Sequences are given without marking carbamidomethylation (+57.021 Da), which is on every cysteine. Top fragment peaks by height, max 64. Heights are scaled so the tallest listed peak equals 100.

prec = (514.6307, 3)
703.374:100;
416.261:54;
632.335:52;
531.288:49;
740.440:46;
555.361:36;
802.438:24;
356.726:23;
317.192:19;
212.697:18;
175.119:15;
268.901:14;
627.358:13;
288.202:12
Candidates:
#1 AGKRDVLVATDVAAR, 0.99
Backbone bonds with an ion: 8 of 14
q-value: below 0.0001
Observed mass: 1540.870 Da
Order not fixed by the main ion series: A1-V6
Ions assigned: y1+ (175.119) | y3+ (317.192) | y4+ (416.261) | y5+ (531.288) | b6+ (627.358) | y6+ (632.335) | y7+ (703.374) | b7+ (740.440) | y8+ (802.438)

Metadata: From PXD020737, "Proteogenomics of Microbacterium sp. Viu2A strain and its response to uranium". organism=Microbacterium sp. The sample: strain: Viu2A. Cleavage enzyme: trypsin. Instrument of acquisition: Q Exactive HF.